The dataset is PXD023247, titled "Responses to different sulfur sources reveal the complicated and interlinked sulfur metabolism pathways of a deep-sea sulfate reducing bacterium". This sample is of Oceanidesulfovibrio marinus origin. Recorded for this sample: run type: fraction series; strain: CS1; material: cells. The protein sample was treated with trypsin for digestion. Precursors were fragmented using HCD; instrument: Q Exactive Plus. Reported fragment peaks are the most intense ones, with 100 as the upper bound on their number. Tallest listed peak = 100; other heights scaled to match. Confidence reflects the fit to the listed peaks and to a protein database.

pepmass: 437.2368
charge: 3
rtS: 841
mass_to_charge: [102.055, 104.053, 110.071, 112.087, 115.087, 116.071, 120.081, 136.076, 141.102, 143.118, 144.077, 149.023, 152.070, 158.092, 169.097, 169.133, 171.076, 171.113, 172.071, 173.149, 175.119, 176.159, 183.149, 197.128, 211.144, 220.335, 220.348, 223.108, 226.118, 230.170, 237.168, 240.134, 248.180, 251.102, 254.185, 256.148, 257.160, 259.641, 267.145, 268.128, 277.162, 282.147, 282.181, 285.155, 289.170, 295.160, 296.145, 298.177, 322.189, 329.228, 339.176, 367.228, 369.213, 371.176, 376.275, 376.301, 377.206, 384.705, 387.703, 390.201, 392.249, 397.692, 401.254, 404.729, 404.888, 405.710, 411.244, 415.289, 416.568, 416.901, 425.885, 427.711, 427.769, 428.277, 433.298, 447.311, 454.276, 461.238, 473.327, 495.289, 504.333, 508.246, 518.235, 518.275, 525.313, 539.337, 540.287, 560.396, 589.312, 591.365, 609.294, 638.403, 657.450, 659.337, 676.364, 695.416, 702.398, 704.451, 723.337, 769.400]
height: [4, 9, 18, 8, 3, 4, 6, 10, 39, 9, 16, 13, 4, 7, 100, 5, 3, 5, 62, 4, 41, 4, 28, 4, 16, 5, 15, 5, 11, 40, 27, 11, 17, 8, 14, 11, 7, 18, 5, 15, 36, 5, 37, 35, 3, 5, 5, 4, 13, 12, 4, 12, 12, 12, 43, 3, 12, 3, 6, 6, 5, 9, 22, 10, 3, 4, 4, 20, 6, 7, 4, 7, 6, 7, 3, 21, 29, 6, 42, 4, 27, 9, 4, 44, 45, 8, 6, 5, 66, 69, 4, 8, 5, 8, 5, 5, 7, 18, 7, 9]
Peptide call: (+229.16)-M(+15.99)MTNNPK(+229.16)
Assignment confidence: 0.85
Lower-ranked matches: anything else (prob. 0.15)
Mods: a TMT 6/10/11-plex tag on the N-terminus, oxidation on M1 and a TMT 6/10/11-plex tag on K7
Explained intensity: 13%
Cleavages seen: 6 of 6
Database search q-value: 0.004
Species: Oceanidesulfovibrio marinus
Measured neutral mass: 1308.689 Da
Order taken from the database: none
Interpreted peaks: 104.053 (imm(M)), 230.170 (intact tag), 237.168 (y2^2), 376.275 (y1), 377.206 (b1), 473.327 (y2), 508.246 (b2), 609.294 (b3), 659.337 (b4-CH4SO), 723.337 (b4)